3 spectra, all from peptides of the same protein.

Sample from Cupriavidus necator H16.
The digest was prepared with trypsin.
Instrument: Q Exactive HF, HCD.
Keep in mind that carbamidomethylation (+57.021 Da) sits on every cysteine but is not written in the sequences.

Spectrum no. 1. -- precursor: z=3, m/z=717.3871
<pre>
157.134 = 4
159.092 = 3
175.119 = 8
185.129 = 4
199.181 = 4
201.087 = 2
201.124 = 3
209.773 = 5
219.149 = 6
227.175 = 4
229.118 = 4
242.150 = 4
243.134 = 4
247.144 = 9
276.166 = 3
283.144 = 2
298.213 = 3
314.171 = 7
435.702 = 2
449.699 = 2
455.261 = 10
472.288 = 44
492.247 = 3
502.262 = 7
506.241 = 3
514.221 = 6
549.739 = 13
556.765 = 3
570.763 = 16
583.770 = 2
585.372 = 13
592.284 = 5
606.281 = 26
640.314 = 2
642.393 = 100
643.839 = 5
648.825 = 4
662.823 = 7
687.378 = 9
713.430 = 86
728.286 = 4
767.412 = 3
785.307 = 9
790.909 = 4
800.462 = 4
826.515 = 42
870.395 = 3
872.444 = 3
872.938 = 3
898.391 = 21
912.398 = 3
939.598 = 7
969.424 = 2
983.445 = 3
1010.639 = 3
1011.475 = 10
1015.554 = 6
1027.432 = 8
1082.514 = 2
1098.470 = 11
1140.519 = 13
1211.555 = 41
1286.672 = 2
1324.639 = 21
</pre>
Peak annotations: 157.134 [int. AL-CO], 175.119 [y1], 185.129 [int. AL], 199.181 [int. IL-CO], 201.087 [int. EA], 201.124 [a2], 227.175 [int. IL], 229.118 [b2], 242.150 [int. AGI], 243.134 [int. LE], 298.213 [int. ALL], 314.171 [int. LEA], 449.699 [b8(2+)], 455.261 [y4-NH3], 472.288 [y4], 506.241 [b9(2+)], 570.763 [b10(2+)], 585.372 [y5], 606.281 [b11(2+)], 642.393 [y6], 662.823 [b12(2+)], 713.430 [y7], 728.286 [b6], 785.307 [b7], 826.515 [y8], 870.395 [a8], 898.391 [b8], 939.598 [y9], 1010.639 [y10], 1011.475 [b9], 1140.519 [b10], 1211.555 [b11], 1324.639 [b12]
Best match: IDMCHAGILEALLAGLPSIR
How sure: 99%
Also possible: nothing close

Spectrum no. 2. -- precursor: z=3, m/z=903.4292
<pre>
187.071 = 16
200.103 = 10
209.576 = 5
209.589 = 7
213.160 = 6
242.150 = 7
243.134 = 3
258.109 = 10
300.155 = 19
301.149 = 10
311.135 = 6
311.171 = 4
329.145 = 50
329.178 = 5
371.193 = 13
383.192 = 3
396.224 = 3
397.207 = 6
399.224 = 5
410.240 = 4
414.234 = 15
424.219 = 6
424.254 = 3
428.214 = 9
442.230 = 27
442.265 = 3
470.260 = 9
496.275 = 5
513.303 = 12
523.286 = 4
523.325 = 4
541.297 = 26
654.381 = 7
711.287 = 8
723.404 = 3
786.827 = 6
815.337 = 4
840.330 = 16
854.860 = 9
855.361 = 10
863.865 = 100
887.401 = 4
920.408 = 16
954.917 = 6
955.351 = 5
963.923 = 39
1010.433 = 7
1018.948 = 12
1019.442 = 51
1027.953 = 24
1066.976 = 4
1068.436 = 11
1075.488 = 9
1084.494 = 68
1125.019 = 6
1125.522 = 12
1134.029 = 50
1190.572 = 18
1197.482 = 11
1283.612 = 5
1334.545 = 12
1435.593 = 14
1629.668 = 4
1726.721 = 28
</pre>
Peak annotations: 187.071 [int. GE], 200.103 [b3], 213.160 [int. IV], 242.150 [int. IQ], 243.134 [int. EI], 258.109 [int. AGE], 300.155 [int. GEI], 301.149 [a4], 311.135 [b4-H2O], 329.145 [b4], 371.193 [int. AGEI], 399.224 [int. GEIV], 414.234 [a5], 424.219 [b5-H2O], 442.230 [b5], 442.265 [int. IQSL], 513.303 [a6], 523.286 [b6-H2O], 541.297 [b6], 654.381 [b7], 711.287 [y5], 786.827 [y12(2+)], 815.337 [y13(2+)], 840.330 [y6], 854.860 [y14-H2O(2+)], 855.361 [y14-H2O(2+)+i], 863.865 [y14(2+)], 920.408 [y15(2+)], 954.917 [y16-H2O(2+)], 955.351 [y7], 963.923 [y16(2+)], 1018.948 [y17-H2O(2+)], 1019.442 [y17-NH3(2+)], 1027.953 [y17(2+)], 1068.436 [y8], 1075.488 [y18-H2O(2+)], 1084.494 [y18(2+)], 1125.019 [y19-H2O(2+)], 1125.522 [y19-NH3(2+)], 1134.029 [y19(2+)], 1190.572 [y20(2+)], 1197.482 [y9], 1283.612 [y22(2+)], 1334.545 [y10], 1435.593 [y11], 1629.668 [y13], 1726.721 [y14]
Best match: AAGEIVIQSLPGHTHELDEFNCDR
How sure: 99%
Also possible: nothing close

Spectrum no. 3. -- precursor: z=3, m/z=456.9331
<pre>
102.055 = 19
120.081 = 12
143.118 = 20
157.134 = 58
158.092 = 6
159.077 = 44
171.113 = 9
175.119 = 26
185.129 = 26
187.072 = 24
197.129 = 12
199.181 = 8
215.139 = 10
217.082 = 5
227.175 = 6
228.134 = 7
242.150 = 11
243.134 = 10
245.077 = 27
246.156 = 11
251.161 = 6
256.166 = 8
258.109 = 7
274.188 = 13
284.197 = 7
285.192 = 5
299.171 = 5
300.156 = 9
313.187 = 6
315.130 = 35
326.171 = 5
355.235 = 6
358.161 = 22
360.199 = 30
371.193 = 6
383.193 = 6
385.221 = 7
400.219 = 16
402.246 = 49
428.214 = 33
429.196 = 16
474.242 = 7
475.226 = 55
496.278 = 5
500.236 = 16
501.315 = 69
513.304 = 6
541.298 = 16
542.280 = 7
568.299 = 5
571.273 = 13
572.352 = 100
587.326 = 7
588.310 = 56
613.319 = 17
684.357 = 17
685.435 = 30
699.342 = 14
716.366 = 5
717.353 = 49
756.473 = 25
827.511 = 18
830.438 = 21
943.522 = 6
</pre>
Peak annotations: 102.055 [imm E], 143.118 [int. AV-CO], 157.134 [a2], 158.092 [y1-NH3], 171.113 [int. AV], 175.119 [y1], 185.129 [b2], 215.139 [int. EL-CO], 217.082 [int. DE-CO], 228.134 [int. VQ], 243.134 [int. EL], 245.077 [int. DE], 251.161 [y4(2+)], 256.166 [int. LAA], 274.188 [y2], 284.197 [int. LAV], 299.171 [int. AVQ], 300.156 [b3], 355.235 [int. ALAV], 358.161 [int. LDE], 385.221 [y3-NH3], 402.246 [y3], 429.196 [b4], 501.315 [y4], 542.280 [b5], 572.352 [y5], 613.319 [b6], 684.357 [b7], 685.435 [y6], 756.473 [y7], 827.511 [y8]
Best match: ALDELAALAVQVR
How sure: 99%
Also possible: nothing close

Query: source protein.
ATP phosphoribosyltransferase regulatory subunit (hisZ, Q0K971).

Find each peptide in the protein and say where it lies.
IDMCHAGILEALLAGLPSIR (159-178), ALDELAALAVQVR (240-252), AAGEIVIQSLPGHTHELDEFNCDR (346-369).

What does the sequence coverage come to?
Together they cover 57 out of 383 residues (15%).